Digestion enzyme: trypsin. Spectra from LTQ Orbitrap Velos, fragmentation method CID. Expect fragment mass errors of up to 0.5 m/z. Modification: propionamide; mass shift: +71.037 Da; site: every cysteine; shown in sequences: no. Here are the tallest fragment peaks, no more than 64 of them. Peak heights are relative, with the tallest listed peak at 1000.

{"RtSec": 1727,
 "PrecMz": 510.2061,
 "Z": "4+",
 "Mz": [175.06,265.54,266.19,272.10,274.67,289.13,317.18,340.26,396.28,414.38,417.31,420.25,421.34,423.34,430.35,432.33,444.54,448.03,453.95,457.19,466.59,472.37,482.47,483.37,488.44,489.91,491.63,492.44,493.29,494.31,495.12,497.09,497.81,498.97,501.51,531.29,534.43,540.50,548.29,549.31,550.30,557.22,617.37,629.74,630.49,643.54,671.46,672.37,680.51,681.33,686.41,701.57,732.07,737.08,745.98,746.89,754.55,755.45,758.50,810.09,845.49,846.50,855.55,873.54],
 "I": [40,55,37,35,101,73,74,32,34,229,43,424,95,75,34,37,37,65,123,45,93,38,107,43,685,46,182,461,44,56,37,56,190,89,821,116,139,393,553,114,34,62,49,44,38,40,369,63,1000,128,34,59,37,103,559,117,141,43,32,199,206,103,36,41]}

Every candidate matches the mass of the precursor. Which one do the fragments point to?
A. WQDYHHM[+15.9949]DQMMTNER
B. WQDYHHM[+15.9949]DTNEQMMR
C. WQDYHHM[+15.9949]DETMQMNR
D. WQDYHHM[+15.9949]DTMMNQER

C, peptide WQDYHHM[+15.9949]DETMQMNR. b and y ions with a match: 5 for A, 7 for B, 15 for C and 7 for D.

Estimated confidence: 90%
Also possible: WQDYHHMDETM[+15.9949]QMNR 5%
Fragment assignments (top candidate): y1 at 175.06, y2-NH3 at 272.10, y4 2+ at 274.67, y2 at 289.13, y3 at 420.25, y3 isotope at 421.34, b3 at 430.35, b10 3+ at 453.95, b11 3+ at 497.81, b12 3+ at 540.50, y4 at 548.29, y4 isotope at 549.31, b9 2+ at 629.74, b10-H2O 2+ at 671.46, b10 2+ at 680.51, b11 2+ at 745.98, b12 2+ at 810.09